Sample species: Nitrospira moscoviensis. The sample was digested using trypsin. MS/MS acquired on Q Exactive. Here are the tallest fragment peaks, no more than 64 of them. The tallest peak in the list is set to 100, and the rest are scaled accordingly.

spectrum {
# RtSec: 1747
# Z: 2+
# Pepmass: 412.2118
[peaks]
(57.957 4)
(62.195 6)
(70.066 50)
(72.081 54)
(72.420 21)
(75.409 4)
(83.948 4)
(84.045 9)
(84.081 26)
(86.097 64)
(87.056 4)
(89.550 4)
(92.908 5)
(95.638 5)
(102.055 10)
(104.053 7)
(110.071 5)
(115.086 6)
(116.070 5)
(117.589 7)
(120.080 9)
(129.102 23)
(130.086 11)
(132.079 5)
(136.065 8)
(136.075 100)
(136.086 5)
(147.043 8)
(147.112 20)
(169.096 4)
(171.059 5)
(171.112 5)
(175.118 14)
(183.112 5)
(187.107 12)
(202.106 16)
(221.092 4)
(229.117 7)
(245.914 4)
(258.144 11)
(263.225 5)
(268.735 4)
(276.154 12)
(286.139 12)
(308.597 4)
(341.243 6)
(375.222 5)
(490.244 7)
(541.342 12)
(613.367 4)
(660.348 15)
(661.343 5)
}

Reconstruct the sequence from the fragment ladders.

With a charge of 2+, the precursor at m/z 412.2118 amounts to 822.409 Da as a neutral molecule.

y ions: C-terminus first, starting mass water plus a proton (19.018):
y1 147.112: +128.094 = K
y2 276.154: +129.042 = E
y3 375.222: +99.068 = V
y4 490.244: +115.022 = D
y6 660.348: +170.104 = a gap that may be A + V, or G + L/I (this step gives no order)
From the last y ion to the whole peptide (MH+): 163.07 = Y

Putting the steps together: Y<gap 170.104>DVEK. This is not a full sequence.

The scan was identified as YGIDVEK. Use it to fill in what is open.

GI accounts for the 170.104 gap (calc. 170.106).
Calculated mass 822.412 Da; observed 822.409 Da.

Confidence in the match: 99%
Peak labels: {"72.081": "imm V", "84.045": "imm E-H2O", "84.081": "imm K-NH3", "86.097": "imm L/I", "102.055": "imm E", "129.102": "y1-H2O", "130.086": "y1-NH3", "136.075": "imm Y", "147.112": "y1", "171.112": "int. GI", "221.092": "b2", "229.117": "int. ID", "258.144": "y2-H2O", "276.154": "y2", "286.139": "int. GID", "375.222": "y3", "490.244": "y4", "660.348": "y6"}